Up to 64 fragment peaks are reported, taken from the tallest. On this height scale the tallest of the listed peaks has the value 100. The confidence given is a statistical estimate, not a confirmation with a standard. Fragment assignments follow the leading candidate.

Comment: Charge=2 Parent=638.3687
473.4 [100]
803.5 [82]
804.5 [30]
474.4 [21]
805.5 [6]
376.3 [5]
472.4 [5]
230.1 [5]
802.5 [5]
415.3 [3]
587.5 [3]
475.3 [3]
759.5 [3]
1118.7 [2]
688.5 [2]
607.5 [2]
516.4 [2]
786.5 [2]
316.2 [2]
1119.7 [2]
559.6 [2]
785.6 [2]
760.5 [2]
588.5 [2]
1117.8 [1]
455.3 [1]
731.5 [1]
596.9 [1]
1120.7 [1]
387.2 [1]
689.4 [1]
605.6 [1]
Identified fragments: y1 376.3; y2 473.4; b2 415.3; b3 516.4; b4 587.5; b5 688.5; b6 803.5; b6-NH3 786.5; y2 M+1 474.4; b6 M+1 804.5
Candidate: [TMT6plex]-GQTATDPK[TMT6plex]
Assignment confidence: secure
Runners-up: -
Mods: a TMT 6/10/11-plex tag on the N-terminus and a TMT 6/10/11-plex tag on K8 | Chemical formula: C49[13C]8H96N12[15N]2O18 | Calculated monoisotopic mass: 1274.7236 Da | Mass error: -0.6 ppm | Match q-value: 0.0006 | Residues whose order the peaks leave open: G1-Q2

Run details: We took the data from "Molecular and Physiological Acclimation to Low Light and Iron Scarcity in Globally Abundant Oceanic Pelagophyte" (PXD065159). This one is from Pelagomonas calceolata. Sample conditions: strain: CCMP1756; material: cells; medium: Aquil synthetic seawater; mixed conditions: iron replete, deplete and resupply at high and low light, day and night, plus pooled reference; fraction: 4. The peptides come from proteins digested with trypsin. Acquisition: CID on LTQ Orbitrap Velos. Fragment tolerance: 0.5 m/z.